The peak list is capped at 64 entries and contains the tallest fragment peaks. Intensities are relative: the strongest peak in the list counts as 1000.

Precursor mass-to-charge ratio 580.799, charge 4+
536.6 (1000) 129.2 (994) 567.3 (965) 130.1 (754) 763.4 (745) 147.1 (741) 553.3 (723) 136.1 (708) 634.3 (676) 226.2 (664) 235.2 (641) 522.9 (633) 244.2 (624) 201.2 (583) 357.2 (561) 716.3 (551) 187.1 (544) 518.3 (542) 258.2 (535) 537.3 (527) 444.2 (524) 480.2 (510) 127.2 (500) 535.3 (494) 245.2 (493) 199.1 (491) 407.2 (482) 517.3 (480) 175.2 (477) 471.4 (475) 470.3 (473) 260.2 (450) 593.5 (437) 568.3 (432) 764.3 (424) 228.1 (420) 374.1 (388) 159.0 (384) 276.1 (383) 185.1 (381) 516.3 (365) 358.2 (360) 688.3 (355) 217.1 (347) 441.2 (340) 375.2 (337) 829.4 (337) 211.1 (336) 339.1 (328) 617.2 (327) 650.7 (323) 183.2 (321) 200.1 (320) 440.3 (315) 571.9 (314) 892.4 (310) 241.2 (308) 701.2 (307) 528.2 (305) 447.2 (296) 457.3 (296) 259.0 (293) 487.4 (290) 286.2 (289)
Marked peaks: 147.1 y1 +K, 260.2 y2 +L, 407.2 y3 +F, 535.3 y4 +Q, 634.3 y5 +V, 763.4 y6 +E, 892.4 y7 +E, 447.2 y7^2, 244.2 b2 +KD, 470.3 b4 +PE, 617.2 b5 +M[+15.9949], 716.3 b6 +V, 593.5 b10^2, 517.3 y4-H2O, 764.3 y6+i
Candidates:
1. KDPEM[+15.9949]VKDIINEEEVQFLK | 99%
Modifications: oxidation on M5; Chemical formula: C102H166N24O35S; Theoretical neutral mass: 2319.1668 Da; Explained intensity: 25%; Cleavages seen: 12 of 18; From protein: Alanine--tRNA ligase, cytoplasmic (Aars1, Q8BGQ7); Species: Mus musculus; Measured neutral mass: 2319.167 Da; Order not shown by the fragments: K1-D2, P3-E4, K7-I10, N11-E12

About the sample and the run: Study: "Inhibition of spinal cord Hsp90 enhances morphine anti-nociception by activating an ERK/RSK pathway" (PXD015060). The sample comes from Mus musculus. For these measurements the instrument was Orbitrap Fusion Lumos. Low-resolution MS/MS; allow 0.5 m/z on fragment masses.